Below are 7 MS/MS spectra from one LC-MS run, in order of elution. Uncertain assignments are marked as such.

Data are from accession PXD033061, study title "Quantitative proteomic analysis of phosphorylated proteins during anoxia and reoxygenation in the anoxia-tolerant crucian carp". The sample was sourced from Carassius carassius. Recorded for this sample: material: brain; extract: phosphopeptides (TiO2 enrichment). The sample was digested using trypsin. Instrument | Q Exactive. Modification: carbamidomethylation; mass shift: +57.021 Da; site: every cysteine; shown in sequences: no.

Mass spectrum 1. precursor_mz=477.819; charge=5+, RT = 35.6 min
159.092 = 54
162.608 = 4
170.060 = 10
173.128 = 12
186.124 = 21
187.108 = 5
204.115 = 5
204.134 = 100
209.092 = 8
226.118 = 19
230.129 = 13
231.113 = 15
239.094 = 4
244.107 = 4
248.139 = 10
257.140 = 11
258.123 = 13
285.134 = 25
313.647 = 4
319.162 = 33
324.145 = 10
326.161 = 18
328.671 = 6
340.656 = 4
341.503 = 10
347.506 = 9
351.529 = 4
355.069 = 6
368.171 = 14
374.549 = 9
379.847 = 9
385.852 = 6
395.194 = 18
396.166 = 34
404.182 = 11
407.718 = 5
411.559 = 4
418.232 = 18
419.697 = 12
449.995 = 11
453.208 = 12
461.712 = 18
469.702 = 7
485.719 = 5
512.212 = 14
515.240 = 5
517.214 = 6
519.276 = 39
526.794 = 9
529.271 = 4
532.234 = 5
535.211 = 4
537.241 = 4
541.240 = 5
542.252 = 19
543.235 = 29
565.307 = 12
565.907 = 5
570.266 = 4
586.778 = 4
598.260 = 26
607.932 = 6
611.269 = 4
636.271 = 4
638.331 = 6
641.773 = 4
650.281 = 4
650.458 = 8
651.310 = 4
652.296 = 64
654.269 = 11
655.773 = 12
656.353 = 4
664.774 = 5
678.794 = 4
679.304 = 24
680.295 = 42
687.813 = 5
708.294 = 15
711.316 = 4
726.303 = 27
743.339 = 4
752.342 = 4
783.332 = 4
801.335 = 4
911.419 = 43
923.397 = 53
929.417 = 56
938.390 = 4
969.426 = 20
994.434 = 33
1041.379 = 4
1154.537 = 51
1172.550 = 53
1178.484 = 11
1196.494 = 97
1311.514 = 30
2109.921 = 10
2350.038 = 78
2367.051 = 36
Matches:
1. QFHFHWGASDDKGSEHTVDGK (high)
Fragment matches: y2 = 204.134, b10-NH3 = 1196.494, y9 = 929.417, Imm-W = 159.092, b7-NH3 = 923.397, y11 = 1172.550, y11-H2O = 1154.537, y9-H2O = 911.419, b5-NH3 = 680.295, y5 = 519.276, b3-NH3 = 396.166, y3 = 319.162, b8-NH3 = 994.434, b11-NH3 = 1311.514, b4-NH3 = 543.235, b10-H2O++ = 598.260, int(FH) = 285.134, b5-H2O = 679.304, y2-H2O = 186.124, b4-H2O = 542.252, b7-H2O++ = 461.712, y4 = 418.232, b2-H2O = 258.123, b11-H2O++ = 655.773, int(HTVD) = 453.208, int(FH-CO) = 257.140, int(HW) = 324.145, a2 = 248.139, y19 = 2109.921, y6-H2O = 638.331, y6++ = 328.671, y13++ = 687.813, b9-NH3++ = 541.240, b11++ = 664.774, y2-NH3 = 187.108, y15-NH3++ = 743.339, y11++ = 586.778, y10++ = 529.271, b5-NH3++ = 340.656, y13-H2O++ = 678.794, int(WG) = 244.107

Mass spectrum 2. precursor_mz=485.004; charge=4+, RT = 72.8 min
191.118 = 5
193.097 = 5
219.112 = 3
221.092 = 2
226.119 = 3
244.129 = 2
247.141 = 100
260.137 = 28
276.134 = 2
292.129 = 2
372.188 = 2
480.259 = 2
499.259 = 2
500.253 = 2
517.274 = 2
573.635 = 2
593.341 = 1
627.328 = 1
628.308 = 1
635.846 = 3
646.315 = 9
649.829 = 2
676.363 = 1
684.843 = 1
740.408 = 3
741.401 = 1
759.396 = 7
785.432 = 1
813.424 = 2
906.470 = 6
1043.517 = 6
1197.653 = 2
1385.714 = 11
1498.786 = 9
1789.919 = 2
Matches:
1. FAGYIDKVHFLEQQNK (high)
Fragment matches: y11 = 1385.714, y12 = 1498.786, y5 = 646.315, y6 = 759.396, y7 = 906.470, y8 = 1043.517, a2 = 191.118, b2 = 219.112, y10++ = 635.846, int(DKVH) = 480.259, y15 = 1789.919, y4 = 517.274, y14+++ = 573.635, int(AGY) = 292.129, y4-NH3 = 500.253, b3 = 276.134, y2-NH3 = 244.129, y4-H2O = 499.259, y3-NH3 = 372.188, y11-NH3++ = 684.843, y10-NH3++ = 627.328, y5-H2O = 628.308

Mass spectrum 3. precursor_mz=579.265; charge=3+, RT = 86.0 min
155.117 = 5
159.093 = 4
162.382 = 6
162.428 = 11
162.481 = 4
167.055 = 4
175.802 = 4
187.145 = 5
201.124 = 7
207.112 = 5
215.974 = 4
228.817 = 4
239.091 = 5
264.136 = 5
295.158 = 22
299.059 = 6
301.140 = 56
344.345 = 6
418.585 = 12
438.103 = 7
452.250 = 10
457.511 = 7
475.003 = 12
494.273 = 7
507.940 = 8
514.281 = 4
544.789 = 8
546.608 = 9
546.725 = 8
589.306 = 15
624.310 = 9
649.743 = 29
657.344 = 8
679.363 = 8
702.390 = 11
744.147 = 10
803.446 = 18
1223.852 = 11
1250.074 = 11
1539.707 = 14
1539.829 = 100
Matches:
1. S(+79.97)IS(+79.97)RDTITIHFSAK (low)
2. S(+79.97)ISRDT(+79.97)ITIHFSAK (very low)
3. SIS(+79.97)RDT(+79.97)ITIHFSAK (very low)
The site of the modification is ambiguous.
Fragment matches, assuming the first: y5++ = 295.158, y7 = 803.446, y5 = 589.306, y6 = 702.390, y4 = 452.250, parent-H3PO4+++ = 546.608, y12-H3PO4++ = 679.363, y2-NH3 = 201.124

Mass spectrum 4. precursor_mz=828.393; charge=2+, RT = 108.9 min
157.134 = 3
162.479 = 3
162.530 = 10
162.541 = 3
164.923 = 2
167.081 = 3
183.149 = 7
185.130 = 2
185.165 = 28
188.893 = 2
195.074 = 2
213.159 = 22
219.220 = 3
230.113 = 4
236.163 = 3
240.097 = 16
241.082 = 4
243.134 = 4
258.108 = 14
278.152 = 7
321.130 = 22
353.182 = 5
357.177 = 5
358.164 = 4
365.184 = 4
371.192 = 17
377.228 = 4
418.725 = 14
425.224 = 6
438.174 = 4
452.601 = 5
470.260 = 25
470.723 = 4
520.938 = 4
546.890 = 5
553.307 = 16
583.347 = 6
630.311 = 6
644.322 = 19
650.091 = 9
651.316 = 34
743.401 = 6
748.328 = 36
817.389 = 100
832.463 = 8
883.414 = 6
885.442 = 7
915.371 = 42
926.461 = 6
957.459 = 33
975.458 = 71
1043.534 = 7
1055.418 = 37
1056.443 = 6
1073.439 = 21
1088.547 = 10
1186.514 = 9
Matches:
1. VIEQLGTPS(+79.97)PEFMK (high)
Fragment matches: y7-H3PO4 = 817.389, y9-H3PO4 = 975.458, y7 = 915.371, y9-H2O = 1055.418, y5 = 651.316, a2 = 185.165, b4 = 470.260, b2 = 213.159, y9 = 1073.439, int(IEQ) = 371.192, int(EQ-H2O) = 240.097, int(EQ) = 258.108, y10-H3PO4 = 1088.547, y10 = 1186.514, y2 = 278.152, b5 = 583.347, y3 = 425.224, int(IEQ-H2O) = 353.182, int(EQ-CO) = 230.113, int(IE) = 243.134

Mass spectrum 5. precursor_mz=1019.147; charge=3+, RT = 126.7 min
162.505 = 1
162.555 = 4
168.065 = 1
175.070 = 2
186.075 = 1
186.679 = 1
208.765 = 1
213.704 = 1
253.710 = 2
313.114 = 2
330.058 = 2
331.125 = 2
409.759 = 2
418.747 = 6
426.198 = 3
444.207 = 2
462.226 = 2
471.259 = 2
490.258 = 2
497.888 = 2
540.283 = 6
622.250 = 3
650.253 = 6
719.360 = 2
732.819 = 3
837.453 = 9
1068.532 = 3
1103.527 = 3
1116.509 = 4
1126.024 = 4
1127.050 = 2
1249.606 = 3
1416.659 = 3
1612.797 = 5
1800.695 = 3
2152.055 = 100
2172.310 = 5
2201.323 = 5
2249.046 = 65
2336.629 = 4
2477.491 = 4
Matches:
1. SSSSLSSGLPPLYS(+79.97)PVNFCGTPLHQSQK (fairly high)
Fragment matches: y19-H3PO4 = 2152.055, y7 = 837.453, y14 = 1612.797, y19-H2O++ = 1116.509, y12 = 1416.659, b5-H2O = 444.207, int(PPLY) = 471.259, y4 = 490.258, b2 = 175.070, b4-H2O = 331.125

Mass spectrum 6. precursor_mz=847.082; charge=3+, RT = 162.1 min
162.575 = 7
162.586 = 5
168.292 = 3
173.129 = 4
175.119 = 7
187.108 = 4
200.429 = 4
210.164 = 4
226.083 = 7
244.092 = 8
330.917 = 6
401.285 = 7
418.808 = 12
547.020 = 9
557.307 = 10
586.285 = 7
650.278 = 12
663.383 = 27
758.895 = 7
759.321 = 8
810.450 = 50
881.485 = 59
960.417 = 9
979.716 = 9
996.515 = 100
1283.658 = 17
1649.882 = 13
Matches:
1. ENLGEGAKNDEVSSLDAFFDLIR (fairly high)
Fragment matches: y8 = 996.515, y7 = 881.485, y6 = 810.450, y5 = 663.383, y11 = 1283.658, b2 = 244.092, y1 = 175.119, b2-H2O = 226.083, y3 = 401.285, int(VS) = 187.108

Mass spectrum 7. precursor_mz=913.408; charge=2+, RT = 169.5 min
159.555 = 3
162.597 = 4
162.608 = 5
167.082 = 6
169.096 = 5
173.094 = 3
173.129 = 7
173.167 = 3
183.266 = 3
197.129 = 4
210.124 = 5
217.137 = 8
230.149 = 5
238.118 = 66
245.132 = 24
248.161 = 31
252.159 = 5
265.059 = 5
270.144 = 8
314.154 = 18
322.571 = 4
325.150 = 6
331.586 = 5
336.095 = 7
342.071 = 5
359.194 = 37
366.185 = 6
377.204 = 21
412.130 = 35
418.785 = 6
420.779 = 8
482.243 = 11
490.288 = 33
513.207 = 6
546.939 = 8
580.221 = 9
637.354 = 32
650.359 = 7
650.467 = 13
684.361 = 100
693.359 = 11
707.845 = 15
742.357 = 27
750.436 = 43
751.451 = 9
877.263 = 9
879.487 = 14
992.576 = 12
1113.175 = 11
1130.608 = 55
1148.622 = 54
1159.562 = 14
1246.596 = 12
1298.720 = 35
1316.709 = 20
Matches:
1. MLS(+79.97)PASS(+79.97)LELFIETK (fairly high)
Fragment matches: y10-H3PO4 = 1148.622, y6 = 750.436, y3-H2O = 359.194, b3 = 412.130, y4 = 490.288, y5 = 637.354, y2 = 248.161, y13-H3PO4++ = 742.357, b2 = 245.132, y3 = 377.204, y12-H3PO4 = 1316.709, b3-H3PO4 = 314.154, y12++ = 707.845, y9 = 1159.562, y7 = 879.487, y8 = 992.576, y10 = 1246.596, b5-H3PO4 = 482.243, b5 = 580.221, a2 = 217.137, int(S(+79.97)PA) = 336.095, int(S(+79.97)P) = 265.059, int(PA) = 169.096, y2-H2O = 230.149